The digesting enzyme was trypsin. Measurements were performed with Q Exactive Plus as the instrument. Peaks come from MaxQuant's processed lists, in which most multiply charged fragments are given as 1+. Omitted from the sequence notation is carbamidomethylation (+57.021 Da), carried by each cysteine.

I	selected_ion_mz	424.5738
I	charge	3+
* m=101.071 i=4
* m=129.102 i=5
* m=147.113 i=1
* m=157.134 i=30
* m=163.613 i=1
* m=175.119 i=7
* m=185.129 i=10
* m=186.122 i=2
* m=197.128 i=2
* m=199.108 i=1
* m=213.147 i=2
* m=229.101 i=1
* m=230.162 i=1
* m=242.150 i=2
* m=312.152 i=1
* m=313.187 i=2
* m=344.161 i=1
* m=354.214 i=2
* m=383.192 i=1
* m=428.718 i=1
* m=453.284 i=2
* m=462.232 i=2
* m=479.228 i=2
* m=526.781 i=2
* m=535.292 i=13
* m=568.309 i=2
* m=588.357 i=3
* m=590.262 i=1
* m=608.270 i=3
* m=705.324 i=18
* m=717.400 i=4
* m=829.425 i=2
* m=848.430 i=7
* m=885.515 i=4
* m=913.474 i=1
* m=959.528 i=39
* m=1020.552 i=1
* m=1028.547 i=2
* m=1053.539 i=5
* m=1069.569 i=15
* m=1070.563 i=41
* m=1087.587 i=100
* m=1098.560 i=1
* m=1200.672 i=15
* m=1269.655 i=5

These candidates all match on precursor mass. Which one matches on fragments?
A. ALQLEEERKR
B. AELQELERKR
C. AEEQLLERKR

Candidate A. Looking at matched b and y ions, we get 9 for A, 4 for B and 4 for C.

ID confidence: 99%
Fragment matches:
m/z 175.12: y1
m/z 230.16: y3²⁺
m/z 588.36: y4
m/z 717.40: y5
m/z 959.53: y7
m/z 1087.59: y8
m/z 1200.67: y9
m/z 185.13: b2
m/z 313.19: b3
m/z 829.43: y6-NH3
m/z 1069.57: y8-H2O
m/z 1070.56: y8-NH3
m/z 535.29: y8-H2O²⁺
m/z 157.13: a2
m/z 242.15: internal LQ
m/z 101.07: imm(Q)